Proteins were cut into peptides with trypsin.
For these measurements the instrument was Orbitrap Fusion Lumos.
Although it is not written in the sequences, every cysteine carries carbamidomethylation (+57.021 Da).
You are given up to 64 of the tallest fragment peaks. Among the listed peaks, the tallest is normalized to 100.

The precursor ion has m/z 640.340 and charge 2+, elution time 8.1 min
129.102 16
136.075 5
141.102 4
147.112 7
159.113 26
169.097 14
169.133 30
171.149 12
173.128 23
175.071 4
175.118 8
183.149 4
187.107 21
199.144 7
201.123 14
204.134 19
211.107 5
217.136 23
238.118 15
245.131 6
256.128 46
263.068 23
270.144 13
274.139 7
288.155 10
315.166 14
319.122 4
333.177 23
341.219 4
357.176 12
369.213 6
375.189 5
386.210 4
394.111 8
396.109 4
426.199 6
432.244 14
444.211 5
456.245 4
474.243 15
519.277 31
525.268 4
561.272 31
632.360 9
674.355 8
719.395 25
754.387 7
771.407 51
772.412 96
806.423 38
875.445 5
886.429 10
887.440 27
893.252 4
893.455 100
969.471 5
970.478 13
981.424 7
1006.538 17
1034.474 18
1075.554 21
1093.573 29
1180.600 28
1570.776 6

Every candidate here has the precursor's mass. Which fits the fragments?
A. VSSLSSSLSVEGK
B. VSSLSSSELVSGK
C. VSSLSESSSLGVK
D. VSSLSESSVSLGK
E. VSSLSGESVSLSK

Answer A: VSSLSSSLSVEGK. Counting the matched b and y ions gives 14 for A, 11 for B, 8 for C, 9 for D and 8 for E.

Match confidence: 99%
Peak identities:
893.455,y9+
256.128,b3-H2O+
806.423,y8+
519.277,y5+
1093.573,y11+
1180.600,y12+
159.113,a2+
719.395,y7+
333.177,y3+
173.128,internal-SL-CO
1075.554,y11-H2O+
187.107,b2+
204.134,y2+
1006.538,y10+
129.102,y1-H2O+
201.123,internal-SL
432.244,y4+
169.097,b2-H2O+
315.166,y3-H2O+
270.144,internal-SSL-H2O
288.155,internal-SSL
632.360,y6+
147.112,y1+
274.139,b3+
369.213,b4-H2O+
375.189,internal-SSLS
875.445,y9-H2O+
456.245,b5-H2O+
175.071,internal-SS
Likely interfering peptide: LMM(ox)DPLSGQNR (2+), giving y1+ 175.118, b2+ 245.131, y4+ 474.243, y5+ 561.272, y6+ 674.355, y7+ 771.407